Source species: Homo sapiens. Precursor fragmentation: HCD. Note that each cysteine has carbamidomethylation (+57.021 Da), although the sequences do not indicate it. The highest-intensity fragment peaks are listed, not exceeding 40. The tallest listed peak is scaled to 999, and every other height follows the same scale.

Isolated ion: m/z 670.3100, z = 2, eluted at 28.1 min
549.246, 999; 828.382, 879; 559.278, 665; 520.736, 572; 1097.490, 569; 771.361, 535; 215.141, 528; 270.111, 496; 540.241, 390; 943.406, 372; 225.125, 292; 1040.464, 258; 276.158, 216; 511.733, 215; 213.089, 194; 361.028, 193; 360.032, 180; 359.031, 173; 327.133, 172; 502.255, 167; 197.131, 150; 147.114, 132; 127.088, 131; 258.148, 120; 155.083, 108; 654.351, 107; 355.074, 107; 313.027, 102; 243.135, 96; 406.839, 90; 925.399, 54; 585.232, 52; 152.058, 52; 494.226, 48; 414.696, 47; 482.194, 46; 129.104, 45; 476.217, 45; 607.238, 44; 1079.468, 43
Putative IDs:
#1 ELGPDGPDGPEEK (0.99)
Modifications: none | Chemical formula: C56H86N14O24 | Theoretical neutral mass: 1338.5939 Da | Precursor error: +8.6 ppm | Bonds covered: 9 of 12 | From protein: U1 small nuclear ribonucleoprotein 70 kDa (SNRNP70, P08621) | Protein positions: 334-346
Peak identities: 127.088 = internal GP-CO; 129.104 = y1-H2O; 147.114 = y1; 155.083 = internal GP; 213.089 = internal PD; 215.141 = a2; 225.125 = b2-H2O; 243.135 = b2; 258.148 = y2-H2O; 270.111 = internal GPD; 276.158 = y2; 327.133 = internal GPDG; 414.696 = y8^2; 482.194 = internal PDGPD; 494.226 = b5-H2O; 502.255 = y4; 511.733 = y10-H2O^2; 520.736 = y10^2; 540.241 = y11-H2O^2; 549.246 = y11^2; 559.278 = y5; 771.361 = y7; 828.382 = y8; 925.399 = y9-H2O; 943.406 = y9; 1040.464 = y10; 1079.468 = y11-H2O; 1097.490 = y11